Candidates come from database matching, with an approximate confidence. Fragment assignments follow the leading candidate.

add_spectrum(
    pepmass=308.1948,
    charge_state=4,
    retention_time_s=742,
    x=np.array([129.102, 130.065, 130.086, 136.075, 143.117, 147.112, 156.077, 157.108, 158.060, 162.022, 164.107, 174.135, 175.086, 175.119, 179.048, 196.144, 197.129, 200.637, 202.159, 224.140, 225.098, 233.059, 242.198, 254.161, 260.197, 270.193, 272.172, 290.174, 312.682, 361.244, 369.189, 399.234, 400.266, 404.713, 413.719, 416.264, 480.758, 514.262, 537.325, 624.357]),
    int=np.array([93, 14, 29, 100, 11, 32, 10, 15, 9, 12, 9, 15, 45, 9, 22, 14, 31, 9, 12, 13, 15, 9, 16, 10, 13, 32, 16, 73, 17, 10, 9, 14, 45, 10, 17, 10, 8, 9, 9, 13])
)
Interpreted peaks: 147.11 is y1 +K; 260.20 is y2 +L; 361.24 is y3 +T; 416.26 is y7++; 537.33 is y9++ +LE; 270.19 is b2 +RL; 399.23 is b3 +E; 514.26 is b4 +D; 129.10 is y1-H2O; 130.09 is y1-NH3; 242.20 is a2
Best candidate: RLEDKVKTLK
Reliability: 0.99
Also possible: none
Intensity explained: 31%; Bonds covered: 7 of 9; Protein's organism: Homo sapiens

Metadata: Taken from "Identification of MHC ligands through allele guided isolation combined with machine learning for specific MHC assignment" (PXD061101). The sample was taken from Homo sapiens. Experimental condition: strain: LP-1; material: cell line MHC class I immunopeptides; extract: sequential acetonitrile elution (mix). The peptides were not produced by a protease digestion step. Acquisition: HCD on Q Exactive.